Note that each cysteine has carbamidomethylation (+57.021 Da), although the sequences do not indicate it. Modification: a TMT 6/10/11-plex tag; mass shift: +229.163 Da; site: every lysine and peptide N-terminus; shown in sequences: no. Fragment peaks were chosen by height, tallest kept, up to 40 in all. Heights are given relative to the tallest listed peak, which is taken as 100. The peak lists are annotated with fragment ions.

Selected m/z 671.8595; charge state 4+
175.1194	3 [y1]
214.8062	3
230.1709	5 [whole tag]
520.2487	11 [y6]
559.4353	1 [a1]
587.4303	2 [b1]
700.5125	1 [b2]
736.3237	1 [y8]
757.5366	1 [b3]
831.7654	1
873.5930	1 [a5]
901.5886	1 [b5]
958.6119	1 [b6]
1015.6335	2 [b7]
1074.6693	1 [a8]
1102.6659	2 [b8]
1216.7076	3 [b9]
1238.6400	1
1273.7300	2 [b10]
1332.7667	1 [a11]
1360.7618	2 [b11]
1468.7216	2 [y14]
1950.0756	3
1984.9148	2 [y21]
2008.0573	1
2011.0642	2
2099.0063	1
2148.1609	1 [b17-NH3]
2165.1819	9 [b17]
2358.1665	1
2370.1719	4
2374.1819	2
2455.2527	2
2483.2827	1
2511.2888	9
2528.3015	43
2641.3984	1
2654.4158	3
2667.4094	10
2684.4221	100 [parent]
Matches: {"KLGGSGGSNGSSSGKTDSGGGSR": "99%"}
Modified residues: only the fixed ones
Calculated monoisotopic mass: 2683.4094 Da
Explained intensity: 64%
Backbone bonds with an ion: 13 of 22
From protein: RNA-binding protein 15 (RBM15, Q96T37)
Position in protein: 73-95
Order taken from the database: G4-S5, S12-K15, T16-D17, S18-S22

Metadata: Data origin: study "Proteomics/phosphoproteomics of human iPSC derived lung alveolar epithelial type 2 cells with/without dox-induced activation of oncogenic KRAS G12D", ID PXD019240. This one is from Homo sapiens. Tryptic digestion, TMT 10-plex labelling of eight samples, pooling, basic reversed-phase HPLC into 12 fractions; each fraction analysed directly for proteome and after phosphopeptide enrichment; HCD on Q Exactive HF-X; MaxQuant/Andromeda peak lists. Experimental condition: strain: iPSC line with NKX2-1 GFP and SFTPC tdTomato reporters; material: iPSC-derived alveolar epithelial type 2 cells; genotype: doxycycline-inducible KRAS G12D in AAVS1; extract: whole proteome; tmt mix: doxycycline vs vehicle. Digested with trypsin. Acquisition was done on Q Exactive HF-X. Note that fragments of known charge are reported as if singly charged.